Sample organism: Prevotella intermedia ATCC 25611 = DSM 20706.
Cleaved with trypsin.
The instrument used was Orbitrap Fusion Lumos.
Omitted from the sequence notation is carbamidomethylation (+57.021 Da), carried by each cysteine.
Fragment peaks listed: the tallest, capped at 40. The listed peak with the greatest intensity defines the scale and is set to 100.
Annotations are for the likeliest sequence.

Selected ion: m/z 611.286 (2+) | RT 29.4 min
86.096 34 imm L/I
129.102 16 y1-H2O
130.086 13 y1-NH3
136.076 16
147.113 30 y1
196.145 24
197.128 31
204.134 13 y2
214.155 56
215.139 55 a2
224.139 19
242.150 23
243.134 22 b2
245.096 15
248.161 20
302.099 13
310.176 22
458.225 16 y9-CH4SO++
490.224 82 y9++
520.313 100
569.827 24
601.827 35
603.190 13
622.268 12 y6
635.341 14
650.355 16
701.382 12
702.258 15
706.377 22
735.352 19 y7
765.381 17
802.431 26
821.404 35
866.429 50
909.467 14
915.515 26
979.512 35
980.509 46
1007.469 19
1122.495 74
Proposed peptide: ELPM(ox)ITDSDGK
Est. probability: 0.99
Backbone bonds with an ion: 5 of 10
Probable second peptide in the scan: QIITDM(ox)AALTK [z=2] - 242.150 [b2], 248.161 [y2], 650.355 [y6], 765.381 [y7], 866.429 [y8], 979.512 [y9]